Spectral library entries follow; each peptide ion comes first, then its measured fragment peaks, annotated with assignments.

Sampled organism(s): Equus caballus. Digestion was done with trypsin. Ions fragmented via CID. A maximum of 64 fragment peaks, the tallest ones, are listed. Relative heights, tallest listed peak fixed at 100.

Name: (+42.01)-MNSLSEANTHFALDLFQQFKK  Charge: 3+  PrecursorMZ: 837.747
(86.095,37) <immonium L/I>
(87.054,49) <immonium N>
(147.058,25)
(170.060,29)
(174.057,20) <b1>
(187.146,46)
(194.533,17)
(200.141,14)
(276.169,41)
(288.103,91) <b2>
(297.157,18)
(347.138,24) <a3>
(357.128,42) <b3-H2O>
(359.121,18)
(375.134,31) <b3>
(446.244,27)
(469.779,22) <y7^2>
(470.205,42) <b4-H2O>
(527.286,23) <y8^2>
(550.338,38) <y4>
(569.371,14)
(586.771,25)
(600.729,52)
(612.268,28)
(637.392,53)
(647.341,33)
(650.756,35)
(684.595,15)
(700.392,34)
(717.352,13)
(748.160,18)
(771.819,56)
(772.836,35)
(774.000,17)
(775.333,18) <b7>
(794.479,15)
(830.374,20)
(832.220,20)
(832.737,35)
(833.915,13)
(840.044,13)
(868.938,31)
(875.911,27)
(900.436,15)
(902.407,22)
(904.472,19) <y15^2>
(904.983,49)
(933.370,17)
(960.405,27)
(962.784,13)
(968.993,34) <y16^2>
(988.478,37)
(990.407,12) <b9>
(995.009,16)
(1003.576,16)
(1012.518,100) <y17^2>
(1035.566,26) <y8-H2O>
(1069.056,19) <y18^2>
(1089.632,70)
(1105.726,39)
(1112.580,36) <y19^2>
(1114.056,13)
(1169.602,30) <y20^2>
(1268.089,14)
Chance of being right: 99%